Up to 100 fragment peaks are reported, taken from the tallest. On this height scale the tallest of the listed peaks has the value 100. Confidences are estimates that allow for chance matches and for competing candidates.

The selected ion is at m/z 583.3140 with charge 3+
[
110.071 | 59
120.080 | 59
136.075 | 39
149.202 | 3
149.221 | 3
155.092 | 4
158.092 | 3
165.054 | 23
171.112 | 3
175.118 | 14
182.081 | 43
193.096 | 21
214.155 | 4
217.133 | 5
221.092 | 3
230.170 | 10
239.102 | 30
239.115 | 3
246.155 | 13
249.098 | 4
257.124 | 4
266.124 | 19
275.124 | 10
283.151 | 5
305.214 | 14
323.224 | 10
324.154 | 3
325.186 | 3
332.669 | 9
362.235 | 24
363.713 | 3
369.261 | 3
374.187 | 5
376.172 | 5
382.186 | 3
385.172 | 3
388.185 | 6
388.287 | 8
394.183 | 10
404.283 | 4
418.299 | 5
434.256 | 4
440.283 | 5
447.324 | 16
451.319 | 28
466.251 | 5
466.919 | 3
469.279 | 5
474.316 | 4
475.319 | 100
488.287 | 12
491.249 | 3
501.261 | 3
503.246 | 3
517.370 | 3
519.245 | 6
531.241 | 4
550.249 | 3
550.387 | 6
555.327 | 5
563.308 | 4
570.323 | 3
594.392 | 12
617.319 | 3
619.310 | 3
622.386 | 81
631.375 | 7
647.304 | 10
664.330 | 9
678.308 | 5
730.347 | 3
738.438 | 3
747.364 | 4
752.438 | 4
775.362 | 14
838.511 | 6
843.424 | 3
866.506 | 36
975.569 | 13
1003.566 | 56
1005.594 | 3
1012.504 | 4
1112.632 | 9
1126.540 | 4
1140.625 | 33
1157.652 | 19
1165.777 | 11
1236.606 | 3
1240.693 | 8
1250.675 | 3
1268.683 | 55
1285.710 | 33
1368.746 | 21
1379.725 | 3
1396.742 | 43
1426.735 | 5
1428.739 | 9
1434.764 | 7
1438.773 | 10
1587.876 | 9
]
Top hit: [+304.2071]-GLFPFHHQQIGY 0.99
Modifications: a TMTpro tag on the N-terminus; Elemental formula: C78[13C]7H119N19[15N]2O19; Mass error: +2.0 ppm; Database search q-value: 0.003; Source protein: Histidine-rich glycoprotein (Hrg, Q9ESB3); Position in protein: 446-457; Organism: Mus musculus; Termini: one end was not made by the enzyme
Labelled peaks: 182.081 = y(1), 239.102 = y(2), 1126.540 = y(9), 362.235 = b(1), 475.319 = b(2), 622.386 = b(3), 866.506 = b(5), 1003.566 = b(6), 1140.625 = b(7), 1268.683 = b(8), 1396.742 = b(9), 221.092 = y(2)-18, 1250.675 = b(8)-18, 1379.725 = b(9)-17, 447.324 = a(2), 594.392 = a(3), 838.511 = a(5), 975.569 = a(6), 1112.632 = a(7), 1240.693 = a(8), 1368.746 = a(9), 171.112 = internal IG, 257.124 = internal QQ, 266.124 = internal HQ, 275.124 = internal HH, 382.186 = internal PFH, 394.183 = internal HQQ, 519.245 = internal PFHH, 531.241 = internal HHQQ, 550.249 = internal FHHQ, 647.304 = internal PFHHQ, 775.362 = internal PFHHQQ, 110.071 = imm. H, 120.080 = imm. F, 136.075 = imm. Y, 305.214 = intact tag

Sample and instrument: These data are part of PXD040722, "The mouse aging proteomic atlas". Taxonomy: Mus musculus. Proteins were subjected to digestion with trypsin. The instrument used was Orbitrap Fusion Lumos.